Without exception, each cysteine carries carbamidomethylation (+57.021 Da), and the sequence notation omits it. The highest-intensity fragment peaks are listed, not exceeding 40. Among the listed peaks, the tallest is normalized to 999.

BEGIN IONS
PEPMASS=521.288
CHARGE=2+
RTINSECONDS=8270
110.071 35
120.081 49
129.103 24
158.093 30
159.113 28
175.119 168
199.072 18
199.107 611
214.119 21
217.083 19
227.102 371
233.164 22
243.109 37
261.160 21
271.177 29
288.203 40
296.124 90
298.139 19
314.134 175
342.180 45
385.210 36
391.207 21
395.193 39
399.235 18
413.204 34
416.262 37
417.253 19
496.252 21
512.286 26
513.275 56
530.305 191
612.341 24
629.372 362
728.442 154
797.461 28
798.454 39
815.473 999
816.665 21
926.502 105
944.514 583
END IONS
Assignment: PESVVNQIR
Certainty: secure
PTMs: none
Bond coverage: 8 of 8
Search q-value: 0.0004
Protein: Phosphate-binding protein PstS (pstS, Q1LLB2)
Residues: 319-327
Protein's organism: Cupriavidus metallidurans
Neutral mass: 1040.561 Da
Cleavage: one end was not made by the enzyme
Order not fixed by the main ion series: none
Peak assignments:
* 158.09 = y(1)-NH3
* 175.12 = y(1)
* 199.07 = int(ES-H2O)
* 199.11 = a(2)
* 214.12 = int(VN)
* 217.08 = int(ES)
* 227.10 = b(2)
* 243.11 = int(NQ)
* 271.18 = y(2)-NH3
* 288.20 = y(2)
* 296.12 = b(3)-H2O
* 314.13 = b(3)
* 342.18 = int(VNQ)
* 385.21 = a(4)
* 395.19 = b(4)-H2O
* 399.24 = y(3)-NH3
* 413.20 = b(4)
* 416.26 = y(3)
* 512.29 = precursor-H2O++
* 513.28 = y(4)-NH3
* 530.31 = y(4)
* 612.34 = y(5)-NH3
* 629.37 = y(5)
* 728.44 = y(6)
* 797.46 = y(7)-H2O
* 815.47 = y(7)
* 926.50 = y(8)-H2O
* 944.51 = y(8)

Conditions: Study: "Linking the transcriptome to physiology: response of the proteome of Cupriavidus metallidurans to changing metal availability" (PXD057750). The sample under study is from Cupriavidus metallidurans CH34. The sample: medium: Tris-buffered mineral salt medium with sodium gluconate. enzyme=trypsin. Precursors were fragmented using HCD; instrument: Orbitrap Exploris 480.